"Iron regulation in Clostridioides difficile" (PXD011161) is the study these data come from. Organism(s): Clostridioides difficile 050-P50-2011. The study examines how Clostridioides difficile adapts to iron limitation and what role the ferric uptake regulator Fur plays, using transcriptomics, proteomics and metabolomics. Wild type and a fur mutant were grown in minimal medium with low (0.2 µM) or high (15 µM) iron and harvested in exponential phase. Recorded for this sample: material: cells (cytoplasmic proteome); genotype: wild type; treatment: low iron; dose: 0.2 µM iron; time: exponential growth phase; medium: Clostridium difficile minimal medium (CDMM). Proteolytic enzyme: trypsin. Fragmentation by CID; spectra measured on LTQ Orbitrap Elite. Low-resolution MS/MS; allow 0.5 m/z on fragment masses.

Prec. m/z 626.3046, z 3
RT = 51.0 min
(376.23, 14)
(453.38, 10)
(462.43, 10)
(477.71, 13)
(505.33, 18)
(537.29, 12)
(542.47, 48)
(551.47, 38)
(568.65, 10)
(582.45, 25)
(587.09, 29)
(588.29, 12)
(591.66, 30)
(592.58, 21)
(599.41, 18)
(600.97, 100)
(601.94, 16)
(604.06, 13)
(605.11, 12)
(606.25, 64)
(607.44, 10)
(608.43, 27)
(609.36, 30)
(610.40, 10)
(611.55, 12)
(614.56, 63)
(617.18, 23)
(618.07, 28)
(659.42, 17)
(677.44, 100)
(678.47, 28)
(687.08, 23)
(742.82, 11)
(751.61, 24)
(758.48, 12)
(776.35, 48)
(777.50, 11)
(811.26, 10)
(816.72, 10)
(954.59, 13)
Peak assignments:
mz,ion
376.23,y4
505.33,y5 +E
606.25,y6 +T
677.44,y7 +A
776.35,y8 +V
462.43,y9²⁺ +F
954.59,b8
477.71,b8²⁺
551.47,b9²⁺ +F
600.97,b10²⁺ +V
687.08,b12²⁺ +AT
751.61,b13²⁺ +E
659.42,y7-H2O
542.47,b9-H2O²⁺
607.44,y6 isotope
678.47,y7 isotope
777.50,y8 isotope
Matches: {"DM(+15.99)KELGYTFVATEGTAK": "90%"}
Modified residues: oxidation on M2; Monoisotopic mass: 1875.8924 Da; Precursor mass error: -0.2 ppm; Share of listed intensity explained: 57%; Bonds covered: 6 of 16; Observed mass: 1875.892 Da; Residues whose order the peaks leave open: D1-T8, G14-K17